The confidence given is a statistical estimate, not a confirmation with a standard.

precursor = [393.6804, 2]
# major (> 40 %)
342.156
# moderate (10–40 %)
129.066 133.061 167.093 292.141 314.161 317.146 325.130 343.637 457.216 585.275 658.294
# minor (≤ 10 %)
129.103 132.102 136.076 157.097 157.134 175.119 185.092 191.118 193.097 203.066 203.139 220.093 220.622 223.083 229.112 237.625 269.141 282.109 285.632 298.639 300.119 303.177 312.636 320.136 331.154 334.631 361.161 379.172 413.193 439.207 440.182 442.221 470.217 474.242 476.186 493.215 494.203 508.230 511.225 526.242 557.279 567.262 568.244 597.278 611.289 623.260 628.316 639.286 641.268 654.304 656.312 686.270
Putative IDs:
#1 GAFH(+57.02)PSN (good, 90%)
Elemental formula: C34H47N11O11 | Error: +0.8 ppm | Cleavages seen: 5 of 6 | From protein: Beta-crystallin B2 (CRYBB2, P43320) | Protein's organism: Homo sapiens | Residues the ladder does not order: G1-A2
Interpreted peaks: 129.066 b2 | 133.061 y1 | 203.066 y2-NH3 | 220.093 y2 | 300.119 y3-NH3 | 317.146 y3 | 442.221 a4 | 470.217 b4 | 493.215 y4-H2O | 494.203 y4-NH3 | 511.225 y4 | 567.262 b5 | 641.268 y5-NH3 | 654.304 b6 | 658.294 y5

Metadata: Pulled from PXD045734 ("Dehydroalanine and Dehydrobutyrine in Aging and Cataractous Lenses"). Origin (species): Homo sapiens. Recorded for this sample: material: lens fiber cells; extract: urea-insoluble fraction. The proteins had been digested by trypsin. Fragmentation: HCD; instrument: Q Exactive.